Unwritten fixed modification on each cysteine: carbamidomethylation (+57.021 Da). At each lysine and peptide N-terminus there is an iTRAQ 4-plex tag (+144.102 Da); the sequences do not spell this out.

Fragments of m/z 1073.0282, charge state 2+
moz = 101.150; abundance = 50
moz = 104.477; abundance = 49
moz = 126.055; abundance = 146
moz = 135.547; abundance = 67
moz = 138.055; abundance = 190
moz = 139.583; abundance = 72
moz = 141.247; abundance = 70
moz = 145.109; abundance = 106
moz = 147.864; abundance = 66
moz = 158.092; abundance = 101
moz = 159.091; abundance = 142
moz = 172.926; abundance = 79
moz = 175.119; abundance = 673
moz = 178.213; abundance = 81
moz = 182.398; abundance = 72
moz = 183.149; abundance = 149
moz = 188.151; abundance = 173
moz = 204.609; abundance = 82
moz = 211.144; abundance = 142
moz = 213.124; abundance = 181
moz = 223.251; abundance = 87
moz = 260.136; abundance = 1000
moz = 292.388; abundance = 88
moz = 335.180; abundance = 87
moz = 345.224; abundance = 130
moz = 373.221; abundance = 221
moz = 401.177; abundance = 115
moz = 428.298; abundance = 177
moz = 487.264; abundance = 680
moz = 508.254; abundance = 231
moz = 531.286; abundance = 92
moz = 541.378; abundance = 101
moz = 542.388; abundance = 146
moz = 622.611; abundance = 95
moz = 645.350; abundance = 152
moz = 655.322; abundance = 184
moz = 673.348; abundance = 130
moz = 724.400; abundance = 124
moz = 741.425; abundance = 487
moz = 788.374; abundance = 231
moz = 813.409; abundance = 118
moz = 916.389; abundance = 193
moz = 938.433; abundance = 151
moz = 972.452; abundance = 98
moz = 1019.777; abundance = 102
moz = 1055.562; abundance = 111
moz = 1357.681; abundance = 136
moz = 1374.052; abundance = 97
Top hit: DINWDSSQWQPLIQDR 99%
PTMs: only the fixed ones
Cleavages seen: 9 of 15
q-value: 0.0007
From protein: Regulator of nonsense transcripts 1 (Upf1, Q9EPU0)
Organism: Mus musculus
Order taken from the database: S6-Q8, W9-Q10, P11-L12, I13-D15
Peaks accounted for:
| m/z | ion |
|---|---|
| 145.11 | tag ion |
| 158.09 | y1-NH3 |
| 159.09 | imm W |
| 175.12 | y1 |
| 183.15 | internal PL-CO |
| 211.14 | internal PL |
| 260.14 | b1 |
| 345.22 | a2 |
| 373.22 | b2 |
| 401.18 | y3-NH3 |
| 487.26 | b3 |
| 531.29 | y4 |
| 645.35 | a4 |
| 673.35 | b4 |
| 724.40 | y6-NH3 |
| 741.43 | y6 |
| 788.37 | b5 |
| 1055.56 | y8 |
| 1357.68 | y11 |

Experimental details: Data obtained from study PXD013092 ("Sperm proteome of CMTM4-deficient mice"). The sample under study is from Mus musculus. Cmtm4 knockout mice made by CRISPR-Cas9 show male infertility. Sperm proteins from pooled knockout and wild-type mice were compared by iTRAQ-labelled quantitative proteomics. Sample details: material: sperm; itraq mix: Cmtm4 knockout and wild type. Proteolysis: trypsin. MS instrument: Q Exactive.